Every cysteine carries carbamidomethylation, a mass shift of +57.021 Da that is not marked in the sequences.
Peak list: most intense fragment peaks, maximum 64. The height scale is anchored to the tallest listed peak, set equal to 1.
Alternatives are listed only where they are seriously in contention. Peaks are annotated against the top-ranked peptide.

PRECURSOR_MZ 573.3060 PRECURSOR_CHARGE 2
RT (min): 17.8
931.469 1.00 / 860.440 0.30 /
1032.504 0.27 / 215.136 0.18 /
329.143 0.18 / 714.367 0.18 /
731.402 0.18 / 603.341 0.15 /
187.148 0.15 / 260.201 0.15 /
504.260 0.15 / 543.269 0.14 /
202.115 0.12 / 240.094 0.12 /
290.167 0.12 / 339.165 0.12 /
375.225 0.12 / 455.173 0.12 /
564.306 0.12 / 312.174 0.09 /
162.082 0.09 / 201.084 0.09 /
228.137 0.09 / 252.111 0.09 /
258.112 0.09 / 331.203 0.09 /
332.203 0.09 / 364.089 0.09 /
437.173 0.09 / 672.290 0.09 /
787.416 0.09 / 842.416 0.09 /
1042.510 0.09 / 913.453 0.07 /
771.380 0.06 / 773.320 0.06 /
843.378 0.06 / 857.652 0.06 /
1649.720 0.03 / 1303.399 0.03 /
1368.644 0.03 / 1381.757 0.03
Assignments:
y2 +LK: 260.201
y3 +D: 375.225
y4 +E: 504.260
y5 +V: 603.341
y6 +Q: 731.402
y7 +E: 860.440
y8 +A: 931.469
y9 +T: 1032.504
b2 +LT: 215.136
b5 +AEQ: 543.269
b7 +VE: 771.380
y6-NH3: 714.367
y7-H2O: 842.416
y8-H2O: 913.453
parent-H2O++: 564.306
internal-AEQ: 329.143
Ranking: {"LTAEQVEDLK": "firm, 99%"}
PTMs: none
Elemental formula: C49H84N12O19
Precursor mass error: -0.1 ppm
Explained intensity: 60%
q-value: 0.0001
Measured neutral mass: 1144.597 Da
Order not fixed by the main ion series: L9-K10

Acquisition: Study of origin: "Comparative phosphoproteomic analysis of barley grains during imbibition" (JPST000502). The peptides come from proteins digested with trypsin. Instrument | TripleTOF 5600.